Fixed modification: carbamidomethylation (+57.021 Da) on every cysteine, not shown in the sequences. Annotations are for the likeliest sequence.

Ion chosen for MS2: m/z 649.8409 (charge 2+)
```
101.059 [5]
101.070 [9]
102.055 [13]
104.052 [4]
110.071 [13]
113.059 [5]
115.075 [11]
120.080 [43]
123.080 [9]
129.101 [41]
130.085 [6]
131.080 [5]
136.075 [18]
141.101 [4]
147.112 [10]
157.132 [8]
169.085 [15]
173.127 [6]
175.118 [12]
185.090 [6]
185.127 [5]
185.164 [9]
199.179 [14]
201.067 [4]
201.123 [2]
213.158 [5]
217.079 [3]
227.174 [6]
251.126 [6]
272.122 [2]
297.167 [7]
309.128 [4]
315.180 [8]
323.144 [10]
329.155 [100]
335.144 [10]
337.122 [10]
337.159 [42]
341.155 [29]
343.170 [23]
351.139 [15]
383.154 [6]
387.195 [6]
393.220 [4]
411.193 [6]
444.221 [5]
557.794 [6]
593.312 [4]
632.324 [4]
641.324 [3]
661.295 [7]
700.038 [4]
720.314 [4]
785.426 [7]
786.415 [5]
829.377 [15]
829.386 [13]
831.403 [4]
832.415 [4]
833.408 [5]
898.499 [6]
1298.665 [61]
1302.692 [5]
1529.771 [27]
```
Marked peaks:
m/z 1298.665: precursor
m/z 120.080: immonium F
m/z 136.075: immonium Y
m/z 102.055: immonium E
m/z 175.118: y(1)
m/z 785.426: y(6)
m/z 383.154: b(4)-18
m/z 557.794: y(9)(2+)
m/z 185.090: b(2)
m/z 898.499: y(7)
m/z 393.220: y(3)
m/z 593.312: y(10)(2+)
m/z 641.324: precursor-17(2+)
m/z 272.122: b(3)
Ranking:
* [Acetyl]-AASELYTKFAR (prob. 99%)
Mass error: +0.5 ppm
Explained intensity: 25%
Bonds covered: 7 of 10
Measured neutral mass: 1297.667 Da
Order not shown by the fragments: Y6-K8, F9-A10

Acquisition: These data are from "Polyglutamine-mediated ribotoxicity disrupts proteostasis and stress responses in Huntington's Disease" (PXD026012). Species listed for the study: Homo sapiens and Mus musculus. Conditions of this sample: method: HCD, Orbitrap MS/MS peak list (MaxQuant). Proteins were proteolysed with trypsin. Fragment peaks have been charge-reduced to 1+ wherever their charge could be determined.